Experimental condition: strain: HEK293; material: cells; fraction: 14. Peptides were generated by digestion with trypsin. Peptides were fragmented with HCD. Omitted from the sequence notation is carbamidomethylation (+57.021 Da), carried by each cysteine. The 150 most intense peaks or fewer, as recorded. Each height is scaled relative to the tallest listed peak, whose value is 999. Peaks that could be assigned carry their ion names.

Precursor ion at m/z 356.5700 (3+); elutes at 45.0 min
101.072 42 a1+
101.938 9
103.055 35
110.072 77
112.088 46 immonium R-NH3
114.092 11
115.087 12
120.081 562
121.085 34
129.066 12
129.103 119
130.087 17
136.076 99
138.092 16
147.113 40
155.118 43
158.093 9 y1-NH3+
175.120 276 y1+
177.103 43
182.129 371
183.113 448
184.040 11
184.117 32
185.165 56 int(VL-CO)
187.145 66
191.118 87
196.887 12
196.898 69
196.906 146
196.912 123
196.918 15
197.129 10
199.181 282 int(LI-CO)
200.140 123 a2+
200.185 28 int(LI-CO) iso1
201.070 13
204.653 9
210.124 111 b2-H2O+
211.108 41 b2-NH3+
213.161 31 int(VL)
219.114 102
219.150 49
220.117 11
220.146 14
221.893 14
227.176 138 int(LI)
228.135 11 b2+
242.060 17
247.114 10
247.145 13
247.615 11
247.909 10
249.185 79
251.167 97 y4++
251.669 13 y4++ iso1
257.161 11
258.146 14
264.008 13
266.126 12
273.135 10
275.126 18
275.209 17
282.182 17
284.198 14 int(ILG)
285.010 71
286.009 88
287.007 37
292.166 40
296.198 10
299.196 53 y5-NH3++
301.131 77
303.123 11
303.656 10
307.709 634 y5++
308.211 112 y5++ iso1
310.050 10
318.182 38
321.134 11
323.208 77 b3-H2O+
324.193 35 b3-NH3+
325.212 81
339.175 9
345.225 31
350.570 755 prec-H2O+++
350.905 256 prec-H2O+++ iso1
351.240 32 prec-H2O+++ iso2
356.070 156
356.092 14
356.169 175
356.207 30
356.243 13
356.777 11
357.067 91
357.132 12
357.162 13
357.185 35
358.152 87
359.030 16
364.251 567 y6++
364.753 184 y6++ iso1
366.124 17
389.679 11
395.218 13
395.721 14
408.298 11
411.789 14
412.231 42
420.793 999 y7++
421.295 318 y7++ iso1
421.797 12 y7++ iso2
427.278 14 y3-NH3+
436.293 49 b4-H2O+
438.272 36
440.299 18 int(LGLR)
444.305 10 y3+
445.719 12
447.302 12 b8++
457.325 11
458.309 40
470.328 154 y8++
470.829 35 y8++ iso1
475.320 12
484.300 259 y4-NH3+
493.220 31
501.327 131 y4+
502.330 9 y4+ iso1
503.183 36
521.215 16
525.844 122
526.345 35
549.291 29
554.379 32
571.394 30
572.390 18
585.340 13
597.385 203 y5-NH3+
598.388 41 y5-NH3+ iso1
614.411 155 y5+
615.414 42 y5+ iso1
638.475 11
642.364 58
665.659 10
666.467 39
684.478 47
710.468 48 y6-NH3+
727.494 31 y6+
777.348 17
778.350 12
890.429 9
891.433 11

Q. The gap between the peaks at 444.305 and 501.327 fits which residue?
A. The separation is 57.022, consistent with glycine (G) at residue mass 57.021.

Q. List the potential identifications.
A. QVLILGLRR, 90%

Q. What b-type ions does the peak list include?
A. b2 and b8.

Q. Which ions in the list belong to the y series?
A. y1, y3, y4, y5, y6, y7 and y8.

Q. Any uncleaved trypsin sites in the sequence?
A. n = 1; after R8.